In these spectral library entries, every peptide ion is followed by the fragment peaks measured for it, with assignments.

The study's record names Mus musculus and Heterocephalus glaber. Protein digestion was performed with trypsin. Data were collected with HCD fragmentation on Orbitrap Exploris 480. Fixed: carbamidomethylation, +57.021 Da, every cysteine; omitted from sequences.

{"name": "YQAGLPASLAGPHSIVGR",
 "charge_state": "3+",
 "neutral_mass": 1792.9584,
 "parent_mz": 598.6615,
 "peakList": {"110.072": [5, "H immonium"], "120.082": 4, "129.103": 6, "136.076": [84, "Y immonium"], "141.103": [6, "internal PA-28"], "147.045": 3, "169.097": [10, "internal PA"], "175.119": [5, "y1"], "181.062": 3, "181.097": 39, "227.929": 11, "227.961": 8, "232.141": [8, "y2"], "238.118": [8, "internal PAS-18"], "242.149": [4, "internal AGL"], "247.107": 3, "256.129": [15, "internal PAS"], "257.127": [3, "internal QAG"], "258.077": 4, "264.135": [3, "a2"], "275.103": [15, "b2-17"], "292.129": [41, "b2"], "323.208": 3, "325.189": 6, "331.210": [4, "y3"], "341.218": 7, "351.203": 8, "360.192": 4, "363.168": [7, "b3"], "369.216": [8, "internal LPAS"], "370.209": [4, "internal QAGL"], "403.164": [3, "b4-17"], "411.734": [7, "y8^2"], "412.245": 6, "420.190": [4, "b4"], "421.238": 7, "440.251": [8, "internal PASLA"], "444.296": [4, "y4"], "447.251": [6, "y9^2"], "479.261": 3, "488.252": 4, "503.793": [6, "y10^2"], "505.273": 5, "531.329": [12, "y5"], "533.277": [3, "b5"], "538.303": [10, "y11-18^2"], "547.312": [17, "y11^2"], "582.828": [10, "y12^2"], "602.333": 4, "622.346": [9, "y13-18^2"], "631.219": 4, "631.355": [100, "y13^2"], "668.382": [5, "y6"], "687.899": [5, "y14^2"], "751.928": [5, "y16^2"], "752.427": [5, "y16^2 isotope"], "765.438": [22, "y7"], "822.460": [61, "y8"], "893.497": [50, "y9"], "911.534": 10, "1006.574": [13, "y10"], "1093.607": [25, "y11"], "1164.655": [12, "y12"], "1261.704": [19, "y13"]}}
Reliability: 0.99

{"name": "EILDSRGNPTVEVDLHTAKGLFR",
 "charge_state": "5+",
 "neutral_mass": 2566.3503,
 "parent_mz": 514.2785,
 "peakList": {"110.071": [24, "H immonium"], "120.080": [20, "F immonium"], "129.066": 15, "129.103": 9, "143.119": [10, "internal GL-28"], "171.113": [27, "internal GL"], "173.129": [11, "internal TV-28"], "175.119": [13, "y1"], "181.097": 9, "183.112": [10, "internal TV-18"], "197.129": 58, "199.180": 22, "201.124": [22, "internal TV"], "215.140": [71, "a2"], "225.123": [10, "b2-18"], "227.936": 44, "229.119": [19, "internal LD"], "243.135": [13, "b2"], "322.188": [9, "y2"], "341.667": 16, "342.164": 12, "348.212": [12, "y9^3"], "355.664": 19, "356.209": 11, "391.696": 33, "396.742": [10, "y7^2"], "398.210": 9, "407.715": 8, "412.206": 14, "415.204": [24, "internal SRGN"], "421.487": 9, "456.265": [20, "y8-18^2"], "456.587": 22, "465.270": [38, "y8^2"], "485.212": 13, "492.295": [33, "y4"], "520.786": 11, "521.811": [36, "y9^2"], "530.232": 44, "561.645": [9, "y15^3"], "579.326": [48, "y10^2"], "598.304": 13, "614.355": 17, "620.382": [21, "y5"], "626.292": 12, "628.860": [61, "y11^2"], "643.318": 43, "684.379": [49, "y12-18^2"], "685.369": 11, "691.427": [33, "y6"], "693.382": [100, "y12^2"], "710.325": 20, "711.419": 31, "738.058": [12, "y20^3"], "742.918": [67, "y13^2"], "792.472": [61, "y7"], "793.463": 35, "793.942": 13, "823.410": 11, "841.418": 10, "858.462": 10, "867.435": [27, "b8-18"], "929.537": [31, "y8"], "1157.635": [9, "y10"]}}
Reliability: 0.99